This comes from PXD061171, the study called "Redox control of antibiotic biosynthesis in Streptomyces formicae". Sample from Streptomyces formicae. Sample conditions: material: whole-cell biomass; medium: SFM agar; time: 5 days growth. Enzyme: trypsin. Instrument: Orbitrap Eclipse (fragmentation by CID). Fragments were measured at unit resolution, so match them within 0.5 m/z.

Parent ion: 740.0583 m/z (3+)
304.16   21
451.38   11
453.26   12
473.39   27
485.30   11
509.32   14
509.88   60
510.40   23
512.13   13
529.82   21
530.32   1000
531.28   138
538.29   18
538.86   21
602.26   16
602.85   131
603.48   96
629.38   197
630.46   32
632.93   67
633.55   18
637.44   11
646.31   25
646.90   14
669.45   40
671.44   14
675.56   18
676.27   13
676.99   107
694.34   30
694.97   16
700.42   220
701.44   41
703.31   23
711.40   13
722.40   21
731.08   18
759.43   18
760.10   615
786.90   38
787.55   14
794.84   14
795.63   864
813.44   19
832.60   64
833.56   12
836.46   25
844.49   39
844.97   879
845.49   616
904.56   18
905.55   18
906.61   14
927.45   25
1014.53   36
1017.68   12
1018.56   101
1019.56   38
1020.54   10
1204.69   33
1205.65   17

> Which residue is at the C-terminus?
R (arginine).

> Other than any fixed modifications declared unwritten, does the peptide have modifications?
Yes, list a TMTpro tag on the N-terminus.

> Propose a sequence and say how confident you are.
[TMTpro]-PAPVYWWSNIAVPEER
ID confidence: near certain

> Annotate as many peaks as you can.
304.16 is y2, 530.32 is y4, 629.38 is y5, 700.42 is y6, 927.45 is y8, 1014.53 is y9, 473.39 is b2, 669.45 is b4, 832.60 is b5, 1018.56 is b6, 509.88 is b6++, 1204.69 is b7, 602.85 is b7++, 646.31 is b8++, 760.10 is b10++, 795.63 is b11++, 844.97 is b12++, 531.28 is y4 iso1, 630.46 is y5 iso1, 701.44 is y6 iso1, 833.56 is b5 iso1, 1019.56 is b6 iso1, 1205.65 is b7 iso1

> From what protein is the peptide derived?
DUF5107 domain-containing protein (KY5_6833, A0A291QJF6), residues 207 to 222.

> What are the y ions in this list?
y2, y4, y5, y6, y8 and y9.

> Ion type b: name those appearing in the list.
b2, b4, b5, b6, b7, b8, b10, b11 and b12.